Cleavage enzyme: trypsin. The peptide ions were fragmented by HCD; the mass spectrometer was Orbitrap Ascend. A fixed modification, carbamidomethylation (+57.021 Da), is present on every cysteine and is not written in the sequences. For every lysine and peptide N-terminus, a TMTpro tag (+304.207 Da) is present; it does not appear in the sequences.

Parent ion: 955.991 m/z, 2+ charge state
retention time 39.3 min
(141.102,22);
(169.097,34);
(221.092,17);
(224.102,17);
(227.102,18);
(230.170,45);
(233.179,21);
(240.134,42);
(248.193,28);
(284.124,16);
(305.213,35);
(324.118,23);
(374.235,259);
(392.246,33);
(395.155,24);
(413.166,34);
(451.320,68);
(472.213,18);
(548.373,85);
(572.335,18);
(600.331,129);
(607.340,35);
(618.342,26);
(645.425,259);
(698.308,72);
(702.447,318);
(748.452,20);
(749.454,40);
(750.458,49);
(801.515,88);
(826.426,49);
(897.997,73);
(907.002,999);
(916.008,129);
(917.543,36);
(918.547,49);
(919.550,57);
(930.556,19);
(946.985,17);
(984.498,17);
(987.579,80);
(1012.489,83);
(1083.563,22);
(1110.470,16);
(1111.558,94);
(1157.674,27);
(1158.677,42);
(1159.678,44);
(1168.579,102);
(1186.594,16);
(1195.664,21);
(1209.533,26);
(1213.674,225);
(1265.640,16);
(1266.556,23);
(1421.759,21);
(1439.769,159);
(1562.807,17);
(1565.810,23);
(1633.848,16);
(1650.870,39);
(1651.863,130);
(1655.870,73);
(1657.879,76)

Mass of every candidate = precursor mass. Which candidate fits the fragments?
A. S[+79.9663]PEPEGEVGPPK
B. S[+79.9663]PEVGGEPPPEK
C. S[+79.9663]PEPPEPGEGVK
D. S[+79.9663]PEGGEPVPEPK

Answer: A
The b and y ions that match come to 15 for A, 6 for B, 6 for C and 7 for D.

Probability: 0.99
Interpreted peaks: 451.320 -> y1 +K; 548.373 -> y2 +P; 645.425 -> y3 +P; 702.447 -> y4 +G; 801.515 -> y5 +V; 930.556 -> y6 +E; 987.579 -> y7 +G; 1213.674 -> y9 +PE; 607.340 -> y9^2; 1439.769 -> y11 +PE; 472.213 -> b1 +S[+79.9663]; 698.308 -> b3 +PE; 1110.470 -> b7; 1209.533 -> b8 +V; 1266.556 -> b9 +G; 1195.664 -> y9-H2O; 1421.759 -> y11-H2O; 600.331 -> b3-H3PO4; 826.426 -> b5-H3PO4; 1012.489 -> b7-H3PO4; 1111.558 -> b8-H3PO4; 1168.579 -> b9-H3PO4; 1265.640 -> b10-H3PO4; 907.002 -> prec-H3PO4^2; 946.985 -> prec-H2O^2; 227.102 -> internal-PE; 284.124 -> internal-PEG; 413.166 -> internal-EPEG; 305.213 -> tag ion